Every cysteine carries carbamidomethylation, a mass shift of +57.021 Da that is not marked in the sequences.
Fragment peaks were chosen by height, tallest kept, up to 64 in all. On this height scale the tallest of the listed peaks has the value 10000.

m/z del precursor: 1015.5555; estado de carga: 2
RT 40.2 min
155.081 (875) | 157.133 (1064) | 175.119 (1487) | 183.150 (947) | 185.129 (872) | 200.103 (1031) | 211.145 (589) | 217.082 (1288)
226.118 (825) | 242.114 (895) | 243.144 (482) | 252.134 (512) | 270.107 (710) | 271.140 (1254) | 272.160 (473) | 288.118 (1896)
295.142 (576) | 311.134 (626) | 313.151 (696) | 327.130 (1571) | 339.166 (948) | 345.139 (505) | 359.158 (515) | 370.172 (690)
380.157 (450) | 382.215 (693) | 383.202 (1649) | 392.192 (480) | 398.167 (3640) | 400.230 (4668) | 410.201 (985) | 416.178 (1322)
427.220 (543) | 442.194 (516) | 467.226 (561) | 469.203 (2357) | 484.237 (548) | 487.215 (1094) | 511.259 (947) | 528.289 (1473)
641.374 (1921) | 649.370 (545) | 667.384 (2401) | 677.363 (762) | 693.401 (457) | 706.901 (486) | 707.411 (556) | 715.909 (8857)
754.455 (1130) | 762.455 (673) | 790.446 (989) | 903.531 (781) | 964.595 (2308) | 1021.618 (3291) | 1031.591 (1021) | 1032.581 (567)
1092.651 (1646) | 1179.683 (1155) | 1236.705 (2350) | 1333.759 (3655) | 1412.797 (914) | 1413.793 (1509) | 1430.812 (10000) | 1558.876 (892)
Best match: AISEAGAPPGSAGPLLLQPQR
Match confidence: 99%
Elemental formula: C89H148N26O28; Calculated monoisotopic mass: 2029.0956 Da; Neutral mass: 2029.096 Da; Residues whose order the peaks leave open: A1-I2, E4-A5, G6-A7, P14-L15, P19-Q20
Ions assigned: 155.08 internal-PG, 157.13 a_2, 175.12 y_1, 183.15 internal-PL-CO, 185.13 b_2, 200.10 internal-AGA, 211.15 internal-PL, 217.08 internal-SE, 226.12 internal-QP, 242.11 internal-PGS, 252.13 internal-PPG, 270.11 internal-SEA-H2O, 272.16 b_3, 288.12 internal-SEA, 313.15 internal-PGSA, 339.17 internal-PPGS, 345.14 internal-SEAG, 370.17 internal-PGSAG, 383.20 y_3-NH3, 400.23 y_3, 410.20 internal-PPGSA, 467.23 internal-PPGSAG, 528.29 y_4, 641.37 y_5, 667.38 y_13 2+, 706.90 y_14-H2O 2+, 715.91 y_14 2+, 754.46 y_6, 964.60 y_8, 1021.62 y_9, 1092.65 y_10, 1179.68 y_11, 1236.71 y_12, 1333.76 y_13, 1412.80 y_14-H2O, 1413.79 y_14-NH3, 1430.81 y_14, 1558.88 y_16

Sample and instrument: Experimental condition: run type: standard. Tandem mass spectra were obtained by HCD. The peptides are synthetic standards.